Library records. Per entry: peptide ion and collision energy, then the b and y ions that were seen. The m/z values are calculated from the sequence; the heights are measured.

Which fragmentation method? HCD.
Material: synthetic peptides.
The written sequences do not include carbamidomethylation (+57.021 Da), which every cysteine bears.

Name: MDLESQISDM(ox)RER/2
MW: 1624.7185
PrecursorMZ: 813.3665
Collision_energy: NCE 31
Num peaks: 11
175.119 32 y1
247.075 18 b2
304.162 8 y2
360.159 16 b3
489.201 18 b4
569.269 22 y9 2+
607.298 22 y4
690.333 100 y11 2+
704.292 20 b6
809.357 9 y6
1019.435 12 b9

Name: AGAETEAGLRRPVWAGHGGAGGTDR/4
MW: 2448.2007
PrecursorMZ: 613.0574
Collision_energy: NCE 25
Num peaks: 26
129.066 6 b2
175.119 36 y1
200.103 12 b3
345.662 10 y8 2+
414.191 16 y9 2+
448.215 12 y4
505.237 51 y5
556.794 17 b11 2+
571.260 8 y12 2+
576.274 23 y6
587.304 100 b17 3+
606.312 98 b18 3+
607.319 77 y18 3+
625.319 66 b19 3+
633.295 34 y7
648.998 74 b20 3+
668.005 14 b21 3+
669.321 18 y14 2+
690.317 92 y8
707.695 20 y21 3+
750.709 10 y22 3+
759.037 62 b24 3+
774.388 37 y23 3+
793.395 39 y24 3+
811.924 66 b16 2+
880.453 35 b17 2+

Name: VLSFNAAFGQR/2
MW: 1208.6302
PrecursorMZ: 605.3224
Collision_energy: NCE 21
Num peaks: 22
175.119 5 y1
213.160 51 b2
300.192 14 b3
303.178 2 y2
360.199 18 y3
382.196 2 y7 2+
447.260 2 b4
455.730 3 y8 2+
499.246 26 y9 2+
507.267 22 y4
555.788 16 y10 2+
561.303 6 b5
578.305 29 y5
632.340 6 b6
649.342 19 y6
703.377 5 b7
763.385 30 y7
850.446 7 b8
907.467 1 b9
910.453 18 y8
997.485 100 y9
1110.569 3 y10

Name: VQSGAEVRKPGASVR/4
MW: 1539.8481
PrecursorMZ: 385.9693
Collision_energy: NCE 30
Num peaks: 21
175.119 22 y1
228.134 13 b2
274.187 4 y2
293.669 36 y6 2+
323.870 23 y9 3+
357.716 4 y7 2+
361.219 8 y3
366.884 8 y10 3+
390.563 26 y11 3+
409.570 48 y12 3+
432.257 5 y4
435.767 18 y8 2+
438.581 100 y13 3+
485.301 79 y9 2+
489.278 32 y5
549.823 75 y10 2+
585.341 60 y11 2+
586.331 42 y6
613.852 97 y12 2+
657.368 24 y13 2+
714.426 5 y7

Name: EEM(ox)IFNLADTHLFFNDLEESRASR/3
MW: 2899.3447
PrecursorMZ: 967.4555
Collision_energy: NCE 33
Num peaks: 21
175.119 10 y1
259.092 20 b2
353.186 4 y6 2+
406.128 61 b3
474.249 11 y8 2+
519.212 10 b4
662.318 10 y11 2+
705.364 6 y6
735.852 19 y12 2+
792.394 21 y13 2+
860.924 20 y14 2+
893.407 7 b7
911.448 100 y15 2+
947.490 23 y8
968.961 35 y16 2+
1004.480 79 y17 2+
1061.022 43 y18 2+
1062.517 6 y9
1118.043 70 y19 2+
1191.577 80 y20 2+
1248.119 24 y21 2+

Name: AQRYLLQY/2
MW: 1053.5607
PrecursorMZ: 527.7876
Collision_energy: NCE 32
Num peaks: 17
182.081 37 y1
200.103 4 b2
260.137 1 b4 2+
310.140 9 y2
316.679 7 b5 2+
356.204 12 b3
373.221 6 b6 2+
428.240 1 y6 2+
437.251 1 b7 2+
492.269 1 y7 2+
519.267 12 b4
632.352 80 b5
699.371 1 y5
745.436 100 b6
855.472 7 y6
873.494 42 b7
983.531 1 y7

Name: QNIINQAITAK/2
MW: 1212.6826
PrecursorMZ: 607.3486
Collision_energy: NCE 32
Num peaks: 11
147.113 24 y1
218.150 21 y2
243.109 52 b2
319.198 48 y3
356.193 25 b3
432.282 14 y4
503.319 17 y5
631.377 18 y6
745.420 100 y7
858.504 78 y8
971.588 31 y9

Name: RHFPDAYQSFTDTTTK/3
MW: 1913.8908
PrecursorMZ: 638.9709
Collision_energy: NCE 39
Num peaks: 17
147.113 33 y1
221.121 10 b3 2+
248.160 19 y2
294.167 17 b2
327.161 53 b5 2+
349.208 17 y3
362.680 17 b6 2+
441.236 38 b3
450.256 20 y4
565.283 15 y5
653.315 100 b5
666.330 21 y6
724.353 55 b6
813.399 10 y7
887.416 17 b7
900.431 18 y8
1028.490 4 y9

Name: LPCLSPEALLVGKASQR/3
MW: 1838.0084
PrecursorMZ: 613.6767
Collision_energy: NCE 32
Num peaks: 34
175.119 8 y1
211.144 14 b2
295.174 4 y5 2+
303.178 1 y2
323.685 12 y6 2+
371.175 32 b3
373.219 22 y7 2+
390.210 9 y3
429.761 11 y8 2+
461.247 26 y4
484.259 6 b4
486.303 4 y9 2+
521.822 8 y10 2+
571.291 9 b5
586.343 5 y11 2+
589.342 16 y5
634.870 74 y12 2+
646.363 100 y6
678.386 91 y13 2+
725.410 3 b14 2+
734.928 62 y14 2+
745.432 65 y7
797.386 9 b7
814.943 87 y15 2+
858.516 32 y8
863.469 18 y16 2+
868.423 37 b8
971.600 9 y9
981.507 28 b9
1042.637 7 y10
1094.591 7 b10
1171.679 3 y11
1268.732 12 y12
1355.764 5 y13